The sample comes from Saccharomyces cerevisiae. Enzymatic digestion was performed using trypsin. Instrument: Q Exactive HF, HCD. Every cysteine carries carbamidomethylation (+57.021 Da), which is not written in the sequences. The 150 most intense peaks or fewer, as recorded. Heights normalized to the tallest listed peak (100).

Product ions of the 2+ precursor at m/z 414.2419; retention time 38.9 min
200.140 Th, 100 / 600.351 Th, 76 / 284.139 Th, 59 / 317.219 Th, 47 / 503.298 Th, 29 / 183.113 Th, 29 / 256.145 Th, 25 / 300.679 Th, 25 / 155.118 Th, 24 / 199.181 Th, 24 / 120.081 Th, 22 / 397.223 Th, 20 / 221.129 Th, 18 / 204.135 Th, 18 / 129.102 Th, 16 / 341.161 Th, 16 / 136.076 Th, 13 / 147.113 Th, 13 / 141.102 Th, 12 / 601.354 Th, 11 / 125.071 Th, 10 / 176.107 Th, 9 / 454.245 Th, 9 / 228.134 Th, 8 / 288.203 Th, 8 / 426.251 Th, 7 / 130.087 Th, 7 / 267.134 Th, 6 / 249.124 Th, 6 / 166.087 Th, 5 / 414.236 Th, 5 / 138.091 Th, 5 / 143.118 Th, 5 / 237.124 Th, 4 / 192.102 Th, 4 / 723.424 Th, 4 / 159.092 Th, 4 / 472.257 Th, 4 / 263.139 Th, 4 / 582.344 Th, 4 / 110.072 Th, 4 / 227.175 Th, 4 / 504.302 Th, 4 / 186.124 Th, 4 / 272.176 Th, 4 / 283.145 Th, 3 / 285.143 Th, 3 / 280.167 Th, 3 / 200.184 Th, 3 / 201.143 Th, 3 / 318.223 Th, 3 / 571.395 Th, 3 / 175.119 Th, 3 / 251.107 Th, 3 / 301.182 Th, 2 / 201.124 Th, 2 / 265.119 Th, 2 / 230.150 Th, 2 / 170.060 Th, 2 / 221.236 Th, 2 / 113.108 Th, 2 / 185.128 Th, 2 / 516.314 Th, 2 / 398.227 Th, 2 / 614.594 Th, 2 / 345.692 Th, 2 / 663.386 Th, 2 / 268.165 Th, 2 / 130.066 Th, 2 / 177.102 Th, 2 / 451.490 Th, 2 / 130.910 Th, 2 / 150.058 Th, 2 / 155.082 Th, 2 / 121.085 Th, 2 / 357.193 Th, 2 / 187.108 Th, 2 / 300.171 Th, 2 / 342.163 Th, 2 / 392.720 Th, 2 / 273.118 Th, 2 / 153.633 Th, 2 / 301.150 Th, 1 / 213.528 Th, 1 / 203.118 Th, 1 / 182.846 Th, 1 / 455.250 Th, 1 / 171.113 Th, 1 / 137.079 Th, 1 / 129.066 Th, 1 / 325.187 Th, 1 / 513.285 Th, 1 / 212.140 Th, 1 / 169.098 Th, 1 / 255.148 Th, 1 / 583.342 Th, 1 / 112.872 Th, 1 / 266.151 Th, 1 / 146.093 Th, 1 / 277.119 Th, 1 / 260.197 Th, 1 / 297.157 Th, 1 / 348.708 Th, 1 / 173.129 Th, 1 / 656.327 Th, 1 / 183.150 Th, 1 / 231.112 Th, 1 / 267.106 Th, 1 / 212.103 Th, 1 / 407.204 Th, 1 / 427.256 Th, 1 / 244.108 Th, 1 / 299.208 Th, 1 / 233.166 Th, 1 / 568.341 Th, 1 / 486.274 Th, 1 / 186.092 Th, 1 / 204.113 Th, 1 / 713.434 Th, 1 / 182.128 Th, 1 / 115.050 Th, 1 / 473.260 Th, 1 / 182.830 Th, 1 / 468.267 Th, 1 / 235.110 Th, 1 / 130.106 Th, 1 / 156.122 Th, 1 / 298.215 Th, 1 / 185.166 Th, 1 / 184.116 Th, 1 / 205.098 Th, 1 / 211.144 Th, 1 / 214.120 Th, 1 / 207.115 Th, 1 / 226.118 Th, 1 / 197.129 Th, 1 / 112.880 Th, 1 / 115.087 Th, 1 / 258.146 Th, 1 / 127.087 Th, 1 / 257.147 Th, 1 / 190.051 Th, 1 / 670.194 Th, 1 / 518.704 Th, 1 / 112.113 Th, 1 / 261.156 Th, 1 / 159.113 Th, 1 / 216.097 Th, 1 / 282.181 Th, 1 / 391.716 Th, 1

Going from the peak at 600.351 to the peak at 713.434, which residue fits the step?
The difference is 113.083, which corresponds to leucine or isoleucine (L/I), residue mass 113.084.

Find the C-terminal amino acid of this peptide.
Lysine, i.e. K.

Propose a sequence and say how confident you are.
NLPWLGK
ID confidence: almost certain

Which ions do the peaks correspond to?
- 129.10: y(1)-H2O
- 130.09: y(1)-NH3
- 130.11: y(1)-H2O iso1
- 143.12: int LG-CO
- 147.11: y(1)
- 159.09: imm. W
- 171.11: int LG
- 183.15: int LP-CO
- 186.12: y(2)-H2O
- 187.11: y(2)-NH3
- 200.14: a(2)
- 201.14: a(2) iso1
- 204.14: y(2)
- 211.14: int LP
- 228.13: b(2)
- 256.15: int PW-CO
- 257.15: int PW-CO iso1
- 272.18: int WL-CO
- 284.14: int PW
- 285.14: int PW iso1
- 299.21: y(3)-H2O
- 300.17: int WL
- 300.68: y(5)²⁺
- 301.18: y(5)²⁺ iso1
- 317.22: y(3)
- 318.22: y(3) iso1
- 325.19: b(3)
- 348.71: y(6)-NH3²⁺
- 357.19: int WLG
- 397.22: int LPW
- 398.23: int LPW iso1
- 454.25: int PWLG
- 455.25: int PWLG iso1
- 486.27: y(4)-NH3
- 503.30: y(4)
- 504.30: y(4) iso1
- 600.35: y(5)
- 601.35: y(5) iso1
- 713.43: y(6)

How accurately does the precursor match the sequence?
The theoretical value, m/z 414.2423, yields a relative error of -1.1 ppm.

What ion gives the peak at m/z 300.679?
You are looking at y(5)²⁺ at m/z 300.679, which corresponds to the last 5 residues (PWLGK), charge 2+.

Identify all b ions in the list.
b2 and b3.

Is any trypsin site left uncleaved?
Missed sites: 0.